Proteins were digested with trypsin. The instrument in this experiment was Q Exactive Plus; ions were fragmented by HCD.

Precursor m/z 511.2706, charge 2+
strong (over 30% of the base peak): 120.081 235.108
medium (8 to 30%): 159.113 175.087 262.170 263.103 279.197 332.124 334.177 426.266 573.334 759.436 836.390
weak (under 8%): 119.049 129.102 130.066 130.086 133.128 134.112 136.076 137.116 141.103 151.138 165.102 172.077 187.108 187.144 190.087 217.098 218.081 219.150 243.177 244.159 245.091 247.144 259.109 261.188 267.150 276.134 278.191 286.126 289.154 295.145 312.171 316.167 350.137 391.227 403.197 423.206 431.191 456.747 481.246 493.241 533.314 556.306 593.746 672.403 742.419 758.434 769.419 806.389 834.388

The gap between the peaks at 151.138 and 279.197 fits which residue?
Delta = 128.059; match: glutamine (Q) (residue mass 128.059).

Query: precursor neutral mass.
Mass (neutral) 1020.527 Da, computed as (m/z − 1.00728) × 2.

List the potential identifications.
DFSVFFQK[Label:2H(4)] (99%)

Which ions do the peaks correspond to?
a2 at 235.108, imm F at 120.081, y6 at 759.436, y4 at 573.334, y3 at 426.266, b2 at 263.103, int SV-CO at 159.113, y2-NH3 at 262.170, y2 at 279.197, int FSV at 334.177, b3-H2O at 332.124, y5 at 672.403, int SV at 187.108, y2-H2O at 261.188, y1-H2O at 133.128, y1 at 151.138, int FQ at 276.134, int FF at 295.145, int FF-CO at 267.150, int FSVF at 481.246, y1-NH3 at 134.112, int FFQ at 423.206, b3 at 350.137, int VF at 247.144, b2-H2O at 245.091, y4-NH3 at 556.306, int FSV-H2O at 316.167, int VF-CO at 219.150, b4-H2O at 431.191

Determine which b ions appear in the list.
b2 and b3.

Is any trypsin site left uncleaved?
There are none.

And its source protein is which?
Mitochondrial proton/calcium exchanger protein (LETM1, O95202), residues 285 to 292.